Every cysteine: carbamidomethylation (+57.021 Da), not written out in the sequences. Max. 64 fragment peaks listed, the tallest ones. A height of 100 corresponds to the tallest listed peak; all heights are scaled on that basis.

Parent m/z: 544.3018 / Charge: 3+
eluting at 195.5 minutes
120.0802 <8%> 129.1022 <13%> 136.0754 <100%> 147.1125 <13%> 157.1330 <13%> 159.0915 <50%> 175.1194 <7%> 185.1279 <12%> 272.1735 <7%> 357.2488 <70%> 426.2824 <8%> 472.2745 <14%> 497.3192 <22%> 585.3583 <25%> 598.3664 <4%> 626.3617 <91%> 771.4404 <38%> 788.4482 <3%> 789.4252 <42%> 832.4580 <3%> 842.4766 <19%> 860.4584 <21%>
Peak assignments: y1-H2O = 129.1022; Y immonium = 136.0754; y1 = 147.1125; W immonium = 159.0915; y3 = 357.2488; b4 = 426.2824; y4 = 472.2745; b5 = 497.3192; y5 = 585.3583; a6 = 598.3664; b6 = 626.3617; y6 = 771.4404; b7 = 789.4252; y7 = 842.4766; b8 = 860.4584
Putative IDs:
  RGLVAEYAWLDPLK 0.99
Mods: none; Precursor error: -2.6 ppm; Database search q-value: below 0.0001; From protein: Glycerophosphoryl diester phosphodiesterase (ugpQ, Q88KY7); Protein positions: 158-171; Precursor neutral mass: 1629.884 Da; Order taken from the database: R1-V4, P12-L13

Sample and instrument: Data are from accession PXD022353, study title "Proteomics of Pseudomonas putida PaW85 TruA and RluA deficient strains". Organism: Pseudomonas putida KT2440. Sample details: strain: PaW85 (KT2440 isogenic); material: whole cells; genotype: wild type; medium: M9 glucose + casamino acids; time: mid-log phase. Proteins were digested with trypsin. The measurements were made on LTQ Orbitrap XL.